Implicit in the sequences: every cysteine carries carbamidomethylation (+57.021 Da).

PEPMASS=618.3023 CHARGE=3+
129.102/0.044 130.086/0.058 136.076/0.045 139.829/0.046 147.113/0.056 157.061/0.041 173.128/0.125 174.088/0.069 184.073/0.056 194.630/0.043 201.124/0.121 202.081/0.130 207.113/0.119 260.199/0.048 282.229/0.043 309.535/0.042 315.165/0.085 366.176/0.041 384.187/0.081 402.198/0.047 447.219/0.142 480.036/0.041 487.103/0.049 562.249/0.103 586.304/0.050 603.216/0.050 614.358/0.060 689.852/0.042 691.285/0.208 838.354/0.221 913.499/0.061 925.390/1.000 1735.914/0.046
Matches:
1. NSLSLVNSISFEDGNEK, 0.75
2. NSLSLVNSISFEDANDK, 0.15
Fragment assignments under the best match: 129.102 [y1-H2O] | 130.086 [y1-NH3] | 147.113 [y1] | 173.128 [internal-SL-CO] | 174.088 [a2] | 184.073 [b2-H2O] | 201.124 [internal-SL] | 202.081 [b2] | 315.165 [b3] | 384.187 [b4-H2O] | 402.198 [b4] | 447.219 [y4] | 562.249 [y5] | 614.358 [b6] | 691.285 [y6] | 838.354 [y7] | 925.390 [y8]

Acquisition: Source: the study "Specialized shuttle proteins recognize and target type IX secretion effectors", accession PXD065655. Taxonomy: Flavobacterium johnsoniae. Conditions of this sample: strain: CJ1827 (streptomycin-resistant derivative of ATCC 17061); material: cell lysate; medium: Casitone Yeast Extract (CYE); extract: anti-GFP co-immunoprecipitation after DSSO cross-linking. Enzymatic digestion was performed using trypsin. Instrument used: Q Exactive Plus. Multiply charged fragments may be listed at their singly charged m/z, since the data were charge-deconvoluted.